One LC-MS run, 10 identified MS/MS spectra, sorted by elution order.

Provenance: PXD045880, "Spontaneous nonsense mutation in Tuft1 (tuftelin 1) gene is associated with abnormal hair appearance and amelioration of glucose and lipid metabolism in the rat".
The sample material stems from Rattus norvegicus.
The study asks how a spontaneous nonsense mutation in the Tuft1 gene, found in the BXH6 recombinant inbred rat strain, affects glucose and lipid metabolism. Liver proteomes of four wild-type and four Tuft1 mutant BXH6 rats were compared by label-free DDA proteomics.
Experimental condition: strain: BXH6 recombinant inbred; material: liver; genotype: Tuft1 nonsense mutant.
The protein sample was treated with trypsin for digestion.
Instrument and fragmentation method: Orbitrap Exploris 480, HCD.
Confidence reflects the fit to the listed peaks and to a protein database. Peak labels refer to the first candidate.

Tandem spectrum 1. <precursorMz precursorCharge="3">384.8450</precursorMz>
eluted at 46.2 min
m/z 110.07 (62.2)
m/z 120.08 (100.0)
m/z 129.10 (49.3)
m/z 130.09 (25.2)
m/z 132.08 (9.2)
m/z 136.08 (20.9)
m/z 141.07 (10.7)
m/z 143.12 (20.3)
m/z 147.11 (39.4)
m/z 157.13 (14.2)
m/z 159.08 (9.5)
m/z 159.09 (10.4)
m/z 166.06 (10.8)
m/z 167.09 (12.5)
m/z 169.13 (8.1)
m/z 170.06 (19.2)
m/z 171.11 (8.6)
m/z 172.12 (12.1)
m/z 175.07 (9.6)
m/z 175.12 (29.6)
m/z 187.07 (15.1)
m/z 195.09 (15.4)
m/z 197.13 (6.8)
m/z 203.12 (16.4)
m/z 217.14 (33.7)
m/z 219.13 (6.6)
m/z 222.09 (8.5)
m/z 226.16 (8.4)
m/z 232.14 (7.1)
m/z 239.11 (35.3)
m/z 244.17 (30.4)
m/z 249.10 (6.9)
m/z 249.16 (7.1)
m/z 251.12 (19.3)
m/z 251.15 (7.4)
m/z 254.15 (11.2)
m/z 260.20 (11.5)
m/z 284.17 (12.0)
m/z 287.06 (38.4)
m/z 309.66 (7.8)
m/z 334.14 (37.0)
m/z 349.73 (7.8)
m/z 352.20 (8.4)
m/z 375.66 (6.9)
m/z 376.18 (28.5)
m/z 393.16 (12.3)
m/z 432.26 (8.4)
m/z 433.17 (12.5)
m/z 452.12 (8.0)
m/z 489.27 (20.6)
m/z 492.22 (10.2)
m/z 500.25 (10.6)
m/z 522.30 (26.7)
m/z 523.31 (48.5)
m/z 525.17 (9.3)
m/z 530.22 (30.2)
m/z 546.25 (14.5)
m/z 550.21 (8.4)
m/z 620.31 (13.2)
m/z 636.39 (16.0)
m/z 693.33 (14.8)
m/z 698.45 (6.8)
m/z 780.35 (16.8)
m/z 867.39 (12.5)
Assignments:
110.07	Imm-H
120.08	Imm-F
129.10	y1-H2O+
130.09	y1-NH3+
143.12	a2+
147.11	y1+
171.11	b2+
284.17	y2+
433.17	y3+
546.25	y4+
693.33	y5+
780.35	y6+
867.39	y7+
ID: VADSSFLC[Methylthio]HK
Certainty: 99%
Share of listed intensity explained: 33%
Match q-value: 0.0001
Species: Rattus norvegicus
Order not fixed by the main ion series: V1-A2

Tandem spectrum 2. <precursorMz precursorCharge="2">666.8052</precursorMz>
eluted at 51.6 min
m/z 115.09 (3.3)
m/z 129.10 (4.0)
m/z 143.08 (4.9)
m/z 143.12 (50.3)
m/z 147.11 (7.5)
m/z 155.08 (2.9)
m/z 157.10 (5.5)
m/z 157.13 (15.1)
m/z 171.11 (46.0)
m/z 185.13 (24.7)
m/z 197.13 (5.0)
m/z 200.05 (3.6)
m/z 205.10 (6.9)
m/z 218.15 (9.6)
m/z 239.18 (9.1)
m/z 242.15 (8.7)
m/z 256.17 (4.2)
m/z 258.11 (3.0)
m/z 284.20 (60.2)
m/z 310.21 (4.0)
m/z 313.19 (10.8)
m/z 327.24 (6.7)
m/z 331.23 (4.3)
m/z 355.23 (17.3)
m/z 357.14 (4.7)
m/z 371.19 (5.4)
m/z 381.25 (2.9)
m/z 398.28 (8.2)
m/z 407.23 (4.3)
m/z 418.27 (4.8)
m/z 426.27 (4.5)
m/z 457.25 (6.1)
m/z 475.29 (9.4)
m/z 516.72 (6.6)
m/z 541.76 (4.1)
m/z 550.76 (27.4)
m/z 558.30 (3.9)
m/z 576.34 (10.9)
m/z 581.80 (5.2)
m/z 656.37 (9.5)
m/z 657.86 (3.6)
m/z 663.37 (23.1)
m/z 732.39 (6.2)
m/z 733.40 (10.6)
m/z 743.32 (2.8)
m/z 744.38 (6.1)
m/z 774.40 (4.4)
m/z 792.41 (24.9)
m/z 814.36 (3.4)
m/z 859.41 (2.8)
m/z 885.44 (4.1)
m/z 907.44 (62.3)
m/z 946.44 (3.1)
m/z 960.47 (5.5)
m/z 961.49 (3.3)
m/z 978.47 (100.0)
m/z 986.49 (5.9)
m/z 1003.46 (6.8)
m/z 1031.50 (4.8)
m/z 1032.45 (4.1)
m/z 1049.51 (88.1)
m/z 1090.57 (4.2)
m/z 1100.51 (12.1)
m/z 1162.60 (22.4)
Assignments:
205.10	a2+
457.25	y4+
541.76	y10-H2O++
550.76	y10++
558.30	y5+
744.38	y6+
859.41	y7+
946.44	y8+
1003.46	y9+
1100.51	y10+
ID: TMPGSDWTPNAR
Certainty: 90%
Share of listed intensity explained: 9%
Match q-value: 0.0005
Species: Rattus norvegicus
Order not fixed by the main ion series: T1-M2, P9-R12
Probable second peptide in the scan: AAVEQVPVEPYK, 2+, precursor 665.36. Ions: b2+ 143.08, y1+ 147.11, b3+ 242.15, b4+ 371.19, y3+ 407.23, y6+ 732.39

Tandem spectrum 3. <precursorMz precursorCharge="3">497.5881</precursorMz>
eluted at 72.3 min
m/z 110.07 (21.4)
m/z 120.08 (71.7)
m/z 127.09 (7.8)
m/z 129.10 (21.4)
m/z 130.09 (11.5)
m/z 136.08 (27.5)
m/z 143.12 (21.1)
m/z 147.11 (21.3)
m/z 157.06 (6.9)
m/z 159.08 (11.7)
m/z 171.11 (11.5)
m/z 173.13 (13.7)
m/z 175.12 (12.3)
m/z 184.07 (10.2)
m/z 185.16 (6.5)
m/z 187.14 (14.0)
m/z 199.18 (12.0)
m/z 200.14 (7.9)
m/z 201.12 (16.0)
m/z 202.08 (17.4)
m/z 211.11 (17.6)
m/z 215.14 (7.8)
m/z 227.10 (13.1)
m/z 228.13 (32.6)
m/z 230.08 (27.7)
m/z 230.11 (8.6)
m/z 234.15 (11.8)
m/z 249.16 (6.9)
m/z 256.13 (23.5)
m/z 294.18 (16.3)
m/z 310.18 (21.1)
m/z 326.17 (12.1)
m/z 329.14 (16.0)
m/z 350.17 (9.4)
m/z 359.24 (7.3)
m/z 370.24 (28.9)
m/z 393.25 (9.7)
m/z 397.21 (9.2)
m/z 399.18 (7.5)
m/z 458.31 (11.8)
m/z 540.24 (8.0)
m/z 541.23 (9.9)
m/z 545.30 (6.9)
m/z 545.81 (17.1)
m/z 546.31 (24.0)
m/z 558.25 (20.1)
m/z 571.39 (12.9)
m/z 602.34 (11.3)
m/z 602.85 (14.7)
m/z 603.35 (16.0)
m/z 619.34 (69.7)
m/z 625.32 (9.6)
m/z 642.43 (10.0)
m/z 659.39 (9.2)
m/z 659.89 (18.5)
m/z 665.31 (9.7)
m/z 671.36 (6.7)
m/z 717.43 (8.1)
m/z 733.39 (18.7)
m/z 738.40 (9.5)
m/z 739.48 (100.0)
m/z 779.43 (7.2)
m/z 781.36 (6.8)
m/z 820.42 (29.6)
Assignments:
120.08	Imm-F
129.10	y1-H2O+
130.09	y1-NH3+
147.11	y1+
202.08	a2+
230.08	b2+
230.11	int. TGA
294.18	y2+
310.18	y5++
326.17	int. PEV
329.14	b3+
393.25	y3+
540.24	b6-H2O+
541.23	b6-NH3+
558.25	b6+
619.34	y5+
733.39	y6+
820.42	y7+
ID: NDVTGALSNPEVFK
Certainty: 99%
Share of listed intensity explained: 37%
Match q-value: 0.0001
Species: Rattus norvegicus
Order not fixed by the main ion series: N1-D2, T4-A6, P10-E11

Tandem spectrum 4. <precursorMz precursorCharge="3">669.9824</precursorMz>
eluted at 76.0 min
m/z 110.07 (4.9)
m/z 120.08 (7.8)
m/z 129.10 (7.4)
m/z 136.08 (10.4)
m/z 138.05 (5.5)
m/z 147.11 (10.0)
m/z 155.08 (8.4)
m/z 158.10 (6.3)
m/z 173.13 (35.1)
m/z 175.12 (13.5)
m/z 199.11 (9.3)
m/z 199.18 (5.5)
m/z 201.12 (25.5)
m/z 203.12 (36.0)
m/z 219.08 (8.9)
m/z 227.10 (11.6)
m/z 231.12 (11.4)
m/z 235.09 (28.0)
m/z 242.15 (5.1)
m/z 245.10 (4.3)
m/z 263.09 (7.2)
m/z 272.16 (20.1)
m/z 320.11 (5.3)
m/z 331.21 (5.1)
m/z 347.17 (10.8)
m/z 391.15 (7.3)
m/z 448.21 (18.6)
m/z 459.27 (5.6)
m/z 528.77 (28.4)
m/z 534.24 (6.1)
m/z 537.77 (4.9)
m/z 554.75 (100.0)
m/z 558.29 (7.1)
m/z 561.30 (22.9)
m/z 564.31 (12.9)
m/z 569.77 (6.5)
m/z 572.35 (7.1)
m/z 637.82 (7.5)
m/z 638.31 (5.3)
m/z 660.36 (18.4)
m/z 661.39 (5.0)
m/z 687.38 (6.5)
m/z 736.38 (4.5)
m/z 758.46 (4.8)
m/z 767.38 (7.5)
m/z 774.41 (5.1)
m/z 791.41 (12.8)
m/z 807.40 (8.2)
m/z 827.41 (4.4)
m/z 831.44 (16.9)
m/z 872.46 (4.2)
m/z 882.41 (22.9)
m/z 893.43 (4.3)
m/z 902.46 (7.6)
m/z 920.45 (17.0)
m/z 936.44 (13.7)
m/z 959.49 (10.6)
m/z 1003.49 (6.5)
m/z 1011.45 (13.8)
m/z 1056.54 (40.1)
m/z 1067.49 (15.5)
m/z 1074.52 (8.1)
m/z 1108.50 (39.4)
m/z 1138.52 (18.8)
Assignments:
175.12	y1+
235.09	a2+
242.15	int. IGA
263.09	b2+
320.11	b3+
331.21	y3+
391.15	b4+
459.27	y4+
528.77	y11++
572.35	y5+
687.38	y6+
774.41	y7+
831.44	y8+
902.46	y9+
959.49	y10+
1056.54	y11+
ID: C[Methylthio]IGAIAM[Oxidation]TEPGAGSDLQGVR
Certainty: 99%
Share of listed intensity explained: 23%
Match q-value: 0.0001
Species: Rattus norvegicus
Order not fixed by the main ion series: C1-I2, I5-E9, G18-V19

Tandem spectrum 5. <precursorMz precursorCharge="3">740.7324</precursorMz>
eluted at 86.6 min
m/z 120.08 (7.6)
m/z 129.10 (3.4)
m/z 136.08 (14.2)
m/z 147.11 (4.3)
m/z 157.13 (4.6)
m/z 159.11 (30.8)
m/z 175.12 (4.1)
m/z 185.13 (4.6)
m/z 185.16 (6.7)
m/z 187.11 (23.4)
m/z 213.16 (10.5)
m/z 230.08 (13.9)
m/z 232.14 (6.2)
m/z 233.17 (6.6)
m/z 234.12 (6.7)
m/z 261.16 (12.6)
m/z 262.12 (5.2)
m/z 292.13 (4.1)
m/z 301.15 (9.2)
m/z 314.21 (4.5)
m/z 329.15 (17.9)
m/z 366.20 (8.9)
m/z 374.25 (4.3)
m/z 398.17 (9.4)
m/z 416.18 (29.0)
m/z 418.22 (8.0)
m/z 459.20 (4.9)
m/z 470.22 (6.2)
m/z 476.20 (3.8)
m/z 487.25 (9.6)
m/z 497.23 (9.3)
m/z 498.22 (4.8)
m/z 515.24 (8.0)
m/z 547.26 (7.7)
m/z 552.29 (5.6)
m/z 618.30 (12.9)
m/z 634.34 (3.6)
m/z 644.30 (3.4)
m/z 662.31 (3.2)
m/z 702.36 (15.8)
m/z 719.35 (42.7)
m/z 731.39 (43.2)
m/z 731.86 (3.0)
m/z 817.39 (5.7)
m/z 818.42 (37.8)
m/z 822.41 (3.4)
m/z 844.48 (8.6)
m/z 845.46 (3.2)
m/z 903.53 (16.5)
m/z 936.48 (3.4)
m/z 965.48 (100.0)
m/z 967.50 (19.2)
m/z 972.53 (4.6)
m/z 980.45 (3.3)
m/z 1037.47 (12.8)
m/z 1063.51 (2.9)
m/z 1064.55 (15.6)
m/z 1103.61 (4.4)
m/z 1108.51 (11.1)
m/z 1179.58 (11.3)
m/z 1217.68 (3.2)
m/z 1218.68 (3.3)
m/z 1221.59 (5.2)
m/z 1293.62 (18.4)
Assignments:
129.10	y1-H2O+
136.08	Imm-Y
147.11	y1+
185.16	a2+
213.16	b2+
314.21	b3+
366.20	y7++
634.34	y6+
731.39	y7+
844.48	y8+
972.53	y9+
ID: VLTPASTLQSSYQIPSEASIK
Certainty: 90%
Share of listed intensity explained: 15%
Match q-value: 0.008
Order not fixed by the main ion series: V1-L2, P4-Y12, S16-I20
Probable second peptide in the scan: LFLAGYDPTPTMR, 2+, precursor 741.38. Ions: y1+ 175.12, b2+ 261.16, y6+ 702.36, y7+ 817.39, y8+ 980.45, y9+ 1037.47, y10+ 1108.51, y11+ 1221.59

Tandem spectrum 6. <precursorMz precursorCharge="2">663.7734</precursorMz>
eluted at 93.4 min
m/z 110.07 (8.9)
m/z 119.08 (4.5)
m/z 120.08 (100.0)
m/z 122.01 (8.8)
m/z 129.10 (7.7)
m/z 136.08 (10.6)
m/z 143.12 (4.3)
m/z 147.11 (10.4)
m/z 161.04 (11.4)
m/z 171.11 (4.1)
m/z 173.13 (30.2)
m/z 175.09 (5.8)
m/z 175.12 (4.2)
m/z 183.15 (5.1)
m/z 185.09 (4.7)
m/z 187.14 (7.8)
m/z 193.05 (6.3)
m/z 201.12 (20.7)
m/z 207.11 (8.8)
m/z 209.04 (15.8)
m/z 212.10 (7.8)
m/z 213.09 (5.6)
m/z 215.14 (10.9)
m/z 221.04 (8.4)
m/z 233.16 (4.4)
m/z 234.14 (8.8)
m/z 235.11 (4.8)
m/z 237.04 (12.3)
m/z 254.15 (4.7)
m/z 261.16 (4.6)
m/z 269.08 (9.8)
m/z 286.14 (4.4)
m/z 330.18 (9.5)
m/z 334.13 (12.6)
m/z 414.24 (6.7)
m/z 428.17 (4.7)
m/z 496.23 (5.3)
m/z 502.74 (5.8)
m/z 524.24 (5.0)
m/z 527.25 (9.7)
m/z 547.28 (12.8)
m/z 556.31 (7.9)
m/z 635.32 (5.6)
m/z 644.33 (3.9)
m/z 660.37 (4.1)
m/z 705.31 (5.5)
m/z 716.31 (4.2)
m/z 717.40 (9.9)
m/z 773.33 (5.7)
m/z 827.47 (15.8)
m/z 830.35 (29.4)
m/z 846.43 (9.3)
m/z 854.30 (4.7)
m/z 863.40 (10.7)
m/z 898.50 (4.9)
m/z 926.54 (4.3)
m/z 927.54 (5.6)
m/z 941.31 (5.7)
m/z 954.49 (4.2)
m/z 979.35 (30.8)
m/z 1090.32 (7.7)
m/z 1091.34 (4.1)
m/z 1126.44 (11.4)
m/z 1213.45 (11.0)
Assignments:
120.08	Imm-F
129.10	y1-H2O+
136.08	Imm-Y
147.11	y1+
173.13	a2+
201.12	b2+
207.11	int. SF-CO
234.14	y2+
235.11	int. SF
330.18	b3-H2O+
496.23	y4+
716.31	y6+
773.33	y7+
830.35	y8+
979.35	y9+
1213.45	y11+
ID: LSFC[Methylthio]GGGYC[Methylthio]ISK
Certainty: 99%
Share of listed intensity explained: 46%
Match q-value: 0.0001
Order not fixed by the main ion series: G7-Y8, C9-I10

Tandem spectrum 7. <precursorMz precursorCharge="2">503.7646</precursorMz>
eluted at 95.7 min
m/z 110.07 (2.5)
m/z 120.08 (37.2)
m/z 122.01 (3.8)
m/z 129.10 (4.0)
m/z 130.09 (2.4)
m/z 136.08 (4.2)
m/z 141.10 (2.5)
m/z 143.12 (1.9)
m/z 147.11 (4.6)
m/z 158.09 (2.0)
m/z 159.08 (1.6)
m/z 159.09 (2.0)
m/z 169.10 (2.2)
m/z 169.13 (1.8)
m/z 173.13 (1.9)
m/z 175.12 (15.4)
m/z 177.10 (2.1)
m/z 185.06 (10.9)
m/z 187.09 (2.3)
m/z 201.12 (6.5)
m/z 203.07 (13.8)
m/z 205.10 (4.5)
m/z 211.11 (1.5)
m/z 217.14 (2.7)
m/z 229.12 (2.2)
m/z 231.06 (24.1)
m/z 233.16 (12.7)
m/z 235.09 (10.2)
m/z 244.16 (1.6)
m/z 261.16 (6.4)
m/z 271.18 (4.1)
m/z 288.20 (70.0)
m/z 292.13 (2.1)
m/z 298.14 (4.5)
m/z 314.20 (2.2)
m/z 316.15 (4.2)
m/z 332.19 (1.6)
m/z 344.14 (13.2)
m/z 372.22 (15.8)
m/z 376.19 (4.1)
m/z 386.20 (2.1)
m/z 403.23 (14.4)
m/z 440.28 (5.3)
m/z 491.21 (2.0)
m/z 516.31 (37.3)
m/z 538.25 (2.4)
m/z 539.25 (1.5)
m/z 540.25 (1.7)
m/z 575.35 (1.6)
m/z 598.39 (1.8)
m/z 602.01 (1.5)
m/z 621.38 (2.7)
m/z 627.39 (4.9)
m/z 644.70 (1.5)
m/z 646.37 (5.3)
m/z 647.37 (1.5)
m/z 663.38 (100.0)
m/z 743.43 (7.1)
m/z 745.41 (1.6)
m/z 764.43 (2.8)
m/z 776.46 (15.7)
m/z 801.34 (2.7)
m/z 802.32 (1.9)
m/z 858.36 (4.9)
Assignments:
120.08	Imm-F
158.09	y1-NH3+
175.12	y1+
201.12	int. DI-CO
203.07	a2+
229.12	int. DI
231.06	b2+
233.16	int. IF-CO
261.16	int. IF
271.18	y2-NH3+
288.20	y2+
316.15	a3+
332.19	y5++
344.14	b3+
376.19	int. DIF
386.20	y3-NH3+
403.23	y3+
491.21	b4+
516.31	y4+
663.38	y5+
776.46	y6+
ID: DDIFLDLR
Certainty: 99%
Share of listed intensity explained: 72%
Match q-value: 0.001
Species: Rattus norvegicus
Order not fixed by the main ion series: none

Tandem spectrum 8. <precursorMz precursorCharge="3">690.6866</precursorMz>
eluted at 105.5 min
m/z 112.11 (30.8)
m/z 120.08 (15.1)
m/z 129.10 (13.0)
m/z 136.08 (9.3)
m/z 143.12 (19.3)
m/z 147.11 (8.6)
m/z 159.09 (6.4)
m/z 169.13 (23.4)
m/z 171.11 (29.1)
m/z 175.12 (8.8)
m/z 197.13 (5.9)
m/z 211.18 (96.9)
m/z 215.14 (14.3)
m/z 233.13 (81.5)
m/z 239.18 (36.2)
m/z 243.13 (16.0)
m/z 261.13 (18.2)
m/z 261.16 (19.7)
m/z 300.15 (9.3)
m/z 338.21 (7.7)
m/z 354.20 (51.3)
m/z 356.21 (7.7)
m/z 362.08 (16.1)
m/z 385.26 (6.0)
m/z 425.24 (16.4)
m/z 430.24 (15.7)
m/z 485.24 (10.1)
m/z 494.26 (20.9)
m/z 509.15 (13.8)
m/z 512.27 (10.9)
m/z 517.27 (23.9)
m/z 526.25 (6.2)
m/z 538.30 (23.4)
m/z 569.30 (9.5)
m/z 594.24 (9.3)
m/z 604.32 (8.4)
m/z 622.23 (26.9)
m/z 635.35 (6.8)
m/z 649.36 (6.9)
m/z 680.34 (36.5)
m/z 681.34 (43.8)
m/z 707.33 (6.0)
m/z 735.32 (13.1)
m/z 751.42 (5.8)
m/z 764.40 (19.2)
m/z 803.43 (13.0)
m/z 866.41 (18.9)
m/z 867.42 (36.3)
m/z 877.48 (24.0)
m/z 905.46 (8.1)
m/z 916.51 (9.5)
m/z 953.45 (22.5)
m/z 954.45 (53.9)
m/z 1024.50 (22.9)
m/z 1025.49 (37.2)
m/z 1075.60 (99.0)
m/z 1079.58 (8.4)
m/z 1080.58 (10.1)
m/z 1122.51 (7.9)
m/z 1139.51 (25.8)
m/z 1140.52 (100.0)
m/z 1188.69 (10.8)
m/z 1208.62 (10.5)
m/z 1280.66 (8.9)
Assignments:
120.08	Imm-F
175.12	y1+
197.13	b2-CH4SO+
233.13	a2+
261.13	b2+
385.26	y3+
538.30	y9++
751.42	y6+
905.46	y15++
1075.60	y9+
1188.69	y10+
ID: M[Oxidation]IPC[Methylthio]DFLIPVQTQHPIR
Certainty: 90%
Share of listed intensity explained: 20%
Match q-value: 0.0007
Species: Rattus norvegicus
Order not fixed by the main ion series: M1-I2, P3-L7, P9-Q11, T12-H14, P15-I16

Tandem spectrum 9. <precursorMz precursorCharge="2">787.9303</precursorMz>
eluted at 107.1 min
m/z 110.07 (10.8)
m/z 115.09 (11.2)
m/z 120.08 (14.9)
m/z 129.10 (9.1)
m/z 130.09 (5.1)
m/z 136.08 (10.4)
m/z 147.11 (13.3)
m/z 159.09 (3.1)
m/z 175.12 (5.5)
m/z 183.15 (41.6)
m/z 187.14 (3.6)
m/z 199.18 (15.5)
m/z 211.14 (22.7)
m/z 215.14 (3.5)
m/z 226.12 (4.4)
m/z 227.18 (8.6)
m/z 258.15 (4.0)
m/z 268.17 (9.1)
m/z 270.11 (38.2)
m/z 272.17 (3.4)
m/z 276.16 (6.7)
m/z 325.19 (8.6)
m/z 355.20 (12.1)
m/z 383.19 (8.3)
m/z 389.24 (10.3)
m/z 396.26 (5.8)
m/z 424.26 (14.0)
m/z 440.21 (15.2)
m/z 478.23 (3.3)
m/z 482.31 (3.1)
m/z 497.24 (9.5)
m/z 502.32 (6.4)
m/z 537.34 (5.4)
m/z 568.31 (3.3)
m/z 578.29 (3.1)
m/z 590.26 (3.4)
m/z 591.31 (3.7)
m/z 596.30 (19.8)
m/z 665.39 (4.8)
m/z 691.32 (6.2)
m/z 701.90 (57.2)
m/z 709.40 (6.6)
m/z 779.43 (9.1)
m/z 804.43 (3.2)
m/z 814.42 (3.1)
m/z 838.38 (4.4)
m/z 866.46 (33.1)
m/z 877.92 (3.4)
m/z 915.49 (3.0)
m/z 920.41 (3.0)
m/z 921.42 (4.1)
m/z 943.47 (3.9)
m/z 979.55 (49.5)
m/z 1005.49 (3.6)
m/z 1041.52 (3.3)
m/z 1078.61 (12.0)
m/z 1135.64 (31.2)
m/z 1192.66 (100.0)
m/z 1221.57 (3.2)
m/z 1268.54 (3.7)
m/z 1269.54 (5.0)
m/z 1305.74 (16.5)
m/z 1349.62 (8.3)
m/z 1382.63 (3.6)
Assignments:
129.10	y1-H2O+
130.09	y1-NH3+
136.08	Imm-Y
147.11	y1+
183.15	int. PL-CO
199.18	int. LL-CO
211.14	int. PL
227.18	int. LL
258.15	y2-H2O+
268.17	int. PLG
270.11	b3+
276.16	y2+
325.19	int. PLGG
355.20	a4+
383.19	b4+
389.24	y3+
424.26	int. PLGGV
440.21	b5+
478.23	int. ISNY
497.24	b6+
502.32	y4+
568.31	a7+
578.29	b7-H2O+
596.30	b7+
665.39	y5+
701.90	y13++
779.43	y6+
866.46	y7+
979.55	y8+
1078.61	y9+
1135.64	y10+
1192.66	y11+
1305.74	y12+
ID: GDPLGGVISNYLLEK
Certainty: 99%
Share of listed intensity explained: 80%
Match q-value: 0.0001
Species: Rattus norvegicus
Order not fixed by the main ion series: G1-D2

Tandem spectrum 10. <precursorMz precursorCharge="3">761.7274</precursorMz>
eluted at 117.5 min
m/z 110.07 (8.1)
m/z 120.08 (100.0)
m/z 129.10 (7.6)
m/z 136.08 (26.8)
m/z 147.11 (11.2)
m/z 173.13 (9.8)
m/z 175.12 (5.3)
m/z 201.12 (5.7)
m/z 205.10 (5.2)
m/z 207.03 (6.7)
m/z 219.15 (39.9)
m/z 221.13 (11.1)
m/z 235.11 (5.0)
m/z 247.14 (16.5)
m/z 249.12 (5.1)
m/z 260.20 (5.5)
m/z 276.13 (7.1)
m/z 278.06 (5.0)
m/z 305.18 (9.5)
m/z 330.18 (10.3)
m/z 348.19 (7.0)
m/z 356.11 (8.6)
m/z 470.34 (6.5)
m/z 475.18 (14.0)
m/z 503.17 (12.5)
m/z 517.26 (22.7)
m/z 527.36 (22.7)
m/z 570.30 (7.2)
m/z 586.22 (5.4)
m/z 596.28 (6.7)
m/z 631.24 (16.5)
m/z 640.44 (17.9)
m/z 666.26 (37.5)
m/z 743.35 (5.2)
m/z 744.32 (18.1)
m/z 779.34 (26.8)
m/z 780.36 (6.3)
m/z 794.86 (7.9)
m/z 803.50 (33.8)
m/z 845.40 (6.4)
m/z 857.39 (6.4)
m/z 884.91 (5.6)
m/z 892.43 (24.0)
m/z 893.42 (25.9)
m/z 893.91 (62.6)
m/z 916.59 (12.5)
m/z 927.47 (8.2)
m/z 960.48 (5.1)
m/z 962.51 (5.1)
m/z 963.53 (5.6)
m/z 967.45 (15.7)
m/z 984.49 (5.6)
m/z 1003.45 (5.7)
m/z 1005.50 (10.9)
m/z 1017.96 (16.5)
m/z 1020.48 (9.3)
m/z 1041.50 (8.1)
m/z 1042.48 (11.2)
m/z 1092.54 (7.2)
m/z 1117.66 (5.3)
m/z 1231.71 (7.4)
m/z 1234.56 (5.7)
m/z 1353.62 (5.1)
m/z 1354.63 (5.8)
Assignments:
129.10	y1-H2O+
136.08	Imm-Y
147.11	y1+
207.03	b2+
260.20	y2+
278.06	b3+
470.34	y4+
527.36	y5+
640.44	y6+
803.50	y7+
916.59	y8+
1117.66	y10+
1231.71	y11+
ID: GC[Methylthio]ASTGVIMSVNNSLYLGPILK
Certainty: 99%
Share of listed intensity explained: 19%
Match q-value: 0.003
Species: Rattus norvegicus
Order not fixed by the main ion series: G1-C2, S4-V11, N13-S14, P19-I20